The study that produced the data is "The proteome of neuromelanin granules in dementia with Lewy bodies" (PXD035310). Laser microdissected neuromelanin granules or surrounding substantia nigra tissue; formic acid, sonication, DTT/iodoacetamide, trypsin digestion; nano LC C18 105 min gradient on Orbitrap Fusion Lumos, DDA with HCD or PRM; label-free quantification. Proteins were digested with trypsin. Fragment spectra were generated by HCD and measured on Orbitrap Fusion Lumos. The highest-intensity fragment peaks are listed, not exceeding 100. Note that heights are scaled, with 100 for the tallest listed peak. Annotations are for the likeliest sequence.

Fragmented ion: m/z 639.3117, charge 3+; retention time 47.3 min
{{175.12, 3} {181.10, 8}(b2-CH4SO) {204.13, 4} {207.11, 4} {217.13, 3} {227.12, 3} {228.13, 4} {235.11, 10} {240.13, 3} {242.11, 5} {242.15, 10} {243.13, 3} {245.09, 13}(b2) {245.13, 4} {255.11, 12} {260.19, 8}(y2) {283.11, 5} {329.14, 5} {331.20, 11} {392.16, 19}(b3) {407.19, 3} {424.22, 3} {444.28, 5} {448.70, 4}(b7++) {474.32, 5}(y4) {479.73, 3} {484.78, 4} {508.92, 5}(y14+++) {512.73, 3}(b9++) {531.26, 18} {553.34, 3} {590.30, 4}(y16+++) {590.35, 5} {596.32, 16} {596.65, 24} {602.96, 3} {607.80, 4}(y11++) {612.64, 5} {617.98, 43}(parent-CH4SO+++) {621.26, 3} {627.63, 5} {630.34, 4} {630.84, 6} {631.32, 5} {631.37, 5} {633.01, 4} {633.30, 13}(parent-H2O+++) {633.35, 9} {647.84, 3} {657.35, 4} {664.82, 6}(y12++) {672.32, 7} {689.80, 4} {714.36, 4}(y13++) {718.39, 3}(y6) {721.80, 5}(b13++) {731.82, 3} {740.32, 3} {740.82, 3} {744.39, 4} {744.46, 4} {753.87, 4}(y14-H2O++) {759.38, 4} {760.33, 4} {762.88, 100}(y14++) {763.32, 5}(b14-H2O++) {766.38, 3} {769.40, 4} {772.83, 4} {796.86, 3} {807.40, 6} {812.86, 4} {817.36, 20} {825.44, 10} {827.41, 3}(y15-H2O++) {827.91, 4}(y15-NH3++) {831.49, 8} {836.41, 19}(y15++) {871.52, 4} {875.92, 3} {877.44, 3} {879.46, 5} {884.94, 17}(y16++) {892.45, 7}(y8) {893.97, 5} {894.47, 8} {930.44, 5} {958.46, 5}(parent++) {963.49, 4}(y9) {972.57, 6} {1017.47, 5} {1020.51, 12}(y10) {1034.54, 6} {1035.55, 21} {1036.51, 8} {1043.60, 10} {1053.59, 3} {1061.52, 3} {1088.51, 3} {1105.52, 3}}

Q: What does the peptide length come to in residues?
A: Residues: 17.

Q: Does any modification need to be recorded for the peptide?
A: Yes, the peptide is modified: oxidation on M1 and carbamidomethylation on H7.

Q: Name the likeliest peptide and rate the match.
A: M[+15.9949]PFPVNH[+57.0215]GASSEDTLLK, probability 0.90